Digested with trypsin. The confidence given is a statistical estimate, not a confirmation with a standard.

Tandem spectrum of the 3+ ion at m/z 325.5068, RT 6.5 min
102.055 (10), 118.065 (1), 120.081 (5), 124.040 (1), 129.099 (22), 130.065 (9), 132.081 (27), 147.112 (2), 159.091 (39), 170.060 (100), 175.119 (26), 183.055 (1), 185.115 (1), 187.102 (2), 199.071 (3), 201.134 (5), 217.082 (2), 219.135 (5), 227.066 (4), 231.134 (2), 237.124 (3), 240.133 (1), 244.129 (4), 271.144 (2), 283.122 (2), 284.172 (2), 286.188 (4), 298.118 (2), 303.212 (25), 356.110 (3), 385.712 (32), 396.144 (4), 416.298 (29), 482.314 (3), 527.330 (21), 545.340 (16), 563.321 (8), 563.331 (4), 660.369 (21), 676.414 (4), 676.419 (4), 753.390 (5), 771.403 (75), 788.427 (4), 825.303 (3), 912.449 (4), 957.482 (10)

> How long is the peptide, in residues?
Its length is 7 residues.

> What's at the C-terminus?
The residue is arginine (R).

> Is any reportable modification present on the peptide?
No reportable modification.

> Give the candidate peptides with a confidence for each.
WQDELKR - confident

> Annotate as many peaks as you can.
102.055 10 immonium E
118.065 1 n/a
120.081 5 n/a
124.040 1 n/a
129.099 22 n/a
130.065 9 n/a
132.081 27 n/a
147.112 2 n/a
159.091 39 immonium W
170.060 100 n/a
175.119 26 y1
183.055 1 n/a
185.115 1 n/a
187.102 2 n/a
199.071 3 n/a
201.134 5 n/a
217.082 2 n/a
219.135 5 n/a
227.066 4 n/a
231.134 2 n/a
237.124 3 n/a
240.133 1 n/a
244.129 4 n/a
271.144 2 n/a
283.122 2 n/a
284.172 2 n/a
286.188 4 y2-NH3
298.118 2 b2-NH3
303.212 25 y2
356.110 3 n/a
385.712 32 y6-H2O^2
396.144 4 n/a
416.298 29 y3
482.314 3 n/a
527.330 21 y4-H2O
545.340 16 y4
563.321 8 n/a
563.331 4 n/a
660.369 21 y5
676.414 4 n/a
676.419 4 n/a
753.390 5 n/a
771.403 75 y6-NH3
788.427 4 y6
825.303 3 n/a
912.449 4 n/a
957.482 10 n/a

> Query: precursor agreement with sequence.
The calculated m/z is 325.5067, so the error is +0.5 ppm.